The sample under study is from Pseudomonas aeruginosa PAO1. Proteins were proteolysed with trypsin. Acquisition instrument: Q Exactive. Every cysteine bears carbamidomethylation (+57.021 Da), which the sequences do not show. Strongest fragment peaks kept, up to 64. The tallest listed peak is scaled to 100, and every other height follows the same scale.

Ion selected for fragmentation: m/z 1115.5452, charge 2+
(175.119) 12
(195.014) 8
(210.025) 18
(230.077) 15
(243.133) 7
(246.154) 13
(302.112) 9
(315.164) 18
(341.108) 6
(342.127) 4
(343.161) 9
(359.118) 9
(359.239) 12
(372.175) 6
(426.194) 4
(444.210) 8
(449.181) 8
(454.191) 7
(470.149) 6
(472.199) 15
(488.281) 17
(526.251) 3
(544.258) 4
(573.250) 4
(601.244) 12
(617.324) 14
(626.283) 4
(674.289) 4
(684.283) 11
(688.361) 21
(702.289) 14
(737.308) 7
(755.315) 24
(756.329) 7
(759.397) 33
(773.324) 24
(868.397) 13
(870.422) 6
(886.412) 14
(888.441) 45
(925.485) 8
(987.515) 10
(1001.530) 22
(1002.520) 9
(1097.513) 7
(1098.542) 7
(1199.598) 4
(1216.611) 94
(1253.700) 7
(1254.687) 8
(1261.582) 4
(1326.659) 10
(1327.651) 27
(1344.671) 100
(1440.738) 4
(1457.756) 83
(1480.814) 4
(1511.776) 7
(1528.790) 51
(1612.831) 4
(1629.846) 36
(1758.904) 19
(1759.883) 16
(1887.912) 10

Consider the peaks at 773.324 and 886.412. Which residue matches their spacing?
That is a gap of 113.088, so it matches leucine or isoleucine (L/I) (residue mass 113.084).

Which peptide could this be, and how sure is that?
GGDIEETALQTNLEAAEEIAR
Match confidence: secure, 99%
Also possible: -

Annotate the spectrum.
175.119 y1, 230.077 b3, 243.133 internal IE, 246.154 y2, 315.164 a4, 343.161 b4, 359.239 y3, 372.175 internal IEE, 444.210 a5, 454.191 b5-H2O, 472.199 b5, 488.281 y4, 573.250 a6, 601.244 b6, 617.324 y5, 684.283 b7-H2O, 688.361 y6, 702.289 b7, 755.315 b8-H2O, 759.397 y7, 773.324 b8, 868.397 b9-H2O, 870.422 y8-H2O, 886.412 b9, 888.441 y8, 1001.530 y9, 1097.513 b11-H2O, 1098.542 y10-NH3, 1199.598 y11-NH3, 1216.611 y11, 1326.659 y12-H2O, 1327.651 y12-NH3, 1344.671 y12, 1440.738 y13-NH3, 1457.756 y13, 1511.776 y14-NH3, 1528.790 y14, 1629.846 y15, 1887.912 y17

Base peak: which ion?
The m/z 1344.671 peak is y12, meaning the last 12 residues (QTNLEAAEEIAR), charge 1+.

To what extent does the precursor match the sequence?
A theoretical m/z of 1115.5453 puts the error at -0.1 ppm.